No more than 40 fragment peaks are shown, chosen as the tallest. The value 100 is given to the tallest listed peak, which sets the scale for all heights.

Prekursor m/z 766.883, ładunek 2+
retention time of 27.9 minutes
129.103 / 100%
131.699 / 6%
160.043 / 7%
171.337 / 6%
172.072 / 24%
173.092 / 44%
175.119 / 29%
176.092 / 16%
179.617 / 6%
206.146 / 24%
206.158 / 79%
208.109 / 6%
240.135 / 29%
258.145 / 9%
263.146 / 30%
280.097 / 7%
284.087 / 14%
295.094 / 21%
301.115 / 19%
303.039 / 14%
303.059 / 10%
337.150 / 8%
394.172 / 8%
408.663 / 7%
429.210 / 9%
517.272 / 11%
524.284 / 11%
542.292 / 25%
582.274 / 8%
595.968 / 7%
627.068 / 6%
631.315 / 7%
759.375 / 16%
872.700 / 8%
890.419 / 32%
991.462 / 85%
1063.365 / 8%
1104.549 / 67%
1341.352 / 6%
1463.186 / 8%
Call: GNEKLTMQNLNDR, high; GNEKITMQNLNDR, very low
I/L variants: identical fragment masses.
Modified residues: none
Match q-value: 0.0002
Order taken from the database: G1-N2, L10-D12
Annotated peaks for the leading candidate: 172.072 = b2; 175.119 = y1; 240.135 = int(EK-H2O); 258.145 = int(EK); 284.087 = b3-NH3; 301.115 = b3; 429.210 = b4; 517.272 = y4; 524.284 = b5-H2O; 542.292 = b5; 631.315 = y5; 759.375 = y6; 890.419 = y7; 991.462 = y8; 1104.549 = y9

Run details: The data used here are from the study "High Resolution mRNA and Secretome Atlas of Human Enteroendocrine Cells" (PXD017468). The sample was taken from Homo sapiens. Protein digestion was performed with trypsin. MS instrument: Q Exactive HF | fragmentation: HCD.